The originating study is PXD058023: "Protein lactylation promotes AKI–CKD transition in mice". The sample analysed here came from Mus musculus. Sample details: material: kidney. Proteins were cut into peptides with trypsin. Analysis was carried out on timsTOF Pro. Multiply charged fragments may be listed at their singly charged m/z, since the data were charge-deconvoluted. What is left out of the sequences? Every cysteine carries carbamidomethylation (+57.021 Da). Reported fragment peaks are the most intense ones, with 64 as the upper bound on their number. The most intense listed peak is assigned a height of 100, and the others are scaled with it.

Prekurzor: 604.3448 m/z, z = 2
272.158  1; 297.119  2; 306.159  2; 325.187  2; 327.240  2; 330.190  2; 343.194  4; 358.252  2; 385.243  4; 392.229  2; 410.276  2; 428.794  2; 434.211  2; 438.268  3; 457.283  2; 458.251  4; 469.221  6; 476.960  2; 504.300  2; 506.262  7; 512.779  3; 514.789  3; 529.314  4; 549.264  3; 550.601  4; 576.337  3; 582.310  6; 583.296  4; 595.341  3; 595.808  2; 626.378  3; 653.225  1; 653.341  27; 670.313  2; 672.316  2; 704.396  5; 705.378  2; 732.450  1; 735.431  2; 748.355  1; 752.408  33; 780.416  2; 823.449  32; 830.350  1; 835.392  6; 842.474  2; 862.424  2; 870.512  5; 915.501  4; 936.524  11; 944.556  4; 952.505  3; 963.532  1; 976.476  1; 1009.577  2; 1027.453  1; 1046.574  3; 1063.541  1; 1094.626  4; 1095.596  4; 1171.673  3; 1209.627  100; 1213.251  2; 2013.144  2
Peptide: ISALAVALMYR, 99%
Calculated monoisotopic mass: 1206.6795 Da; Mass error: -3.7 ppm; Matched intensity: 38%; Cleavages seen: 7 of 10; Species: Mus musculus; Measured neutral mass: 1206.675 Da; Peptide ends: one end was not made by the enzyme; Residues the ladder does not order: I1-A3, Y10-R11
Ions assigned: y3 at 469.221 | y4 at 582.310 | y5 at 653.341 | y6 at 752.408 | y7 at 823.449 | y8 at 936.524 | b3 at 272.158 | b4 at 385.243 | b7 at 626.378 | b9 at 870.512 | b5-H2O at 438.268 | parent-H2O^2 at 595.341 | internal SALA at 343.194